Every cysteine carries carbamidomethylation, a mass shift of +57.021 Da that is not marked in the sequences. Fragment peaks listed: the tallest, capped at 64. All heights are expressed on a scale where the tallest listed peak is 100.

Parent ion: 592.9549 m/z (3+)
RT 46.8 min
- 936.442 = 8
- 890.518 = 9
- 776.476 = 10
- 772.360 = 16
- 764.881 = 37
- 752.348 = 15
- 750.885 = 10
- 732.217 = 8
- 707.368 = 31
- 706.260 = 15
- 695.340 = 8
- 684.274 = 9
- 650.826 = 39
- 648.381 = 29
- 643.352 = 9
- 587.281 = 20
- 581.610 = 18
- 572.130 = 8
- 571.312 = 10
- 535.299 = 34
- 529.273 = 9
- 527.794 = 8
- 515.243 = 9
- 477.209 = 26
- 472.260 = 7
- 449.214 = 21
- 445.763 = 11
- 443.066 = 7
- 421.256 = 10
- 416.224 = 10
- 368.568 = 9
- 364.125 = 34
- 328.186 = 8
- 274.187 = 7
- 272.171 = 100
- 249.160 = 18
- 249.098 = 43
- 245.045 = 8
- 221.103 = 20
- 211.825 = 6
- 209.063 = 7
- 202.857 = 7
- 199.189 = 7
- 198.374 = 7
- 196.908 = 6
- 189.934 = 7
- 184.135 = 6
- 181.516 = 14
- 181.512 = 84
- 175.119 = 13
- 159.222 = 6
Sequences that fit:
  (pyro)-QHDICSYNKLNFVR, 0.99
Modified residues: cyclisation to pyroglutamate on the N-terminus; Calculated mass: 1775.8413 Da; Mass error: +0.9 ppm; Matched intensity: 46%; Backbone bonds with an ion: 10 of 13; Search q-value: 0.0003; Protein: Peptidase M11 gametolysin domain-containing protein (CHLRE_06g278165v5, A0A2K3DP12); Organism: Chlamydomonas reinhardtii; Observed mass: 1775.843 Da; Stretches of unproven order: Q1-H2, C5-Y7
Fragment matches:
* 175.119 = y(1)
* 221.103 = a(2)
* 249.098 = b(2)
* 274.187 = y(2)
* 364.125 = b(3)
* 421.256 = y(3)
* 445.763 = y(7)(2+)
* 449.214 = a(4)
* 477.209 = b(4)
* 535.299 = y(4)
* 587.281 = p-NH3(3+)
* 648.381 = y(5)
* 650.826 = y(10)(2+)
* 706.260 = b(6)-H2O
* 707.368 = y(11)(2+)
* 764.881 = y(12)(2+)
* 776.476 = y(6)
* 890.518 = y(7)

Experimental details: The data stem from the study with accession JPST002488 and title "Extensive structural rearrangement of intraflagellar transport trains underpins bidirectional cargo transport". The sample originates from Chlamydomonas reinhardtii. Sample details: strain: CC-4422 (dhc1b-3, mt+); genotype: dhc1b-3 temperature-sensitive dynein-2 heavy chain mutant; material: cilia; treatment: 34 °C for 10 hours, in situ DSSO cross-linking; medium: Tris-acetate-phosphate (TAP); extract: DSSO cross-linked peptides, size exclusion chromatography fraction; fraction: SEC B12. enzyme=trypsin. MS instrument: Orbitrap Eclipse.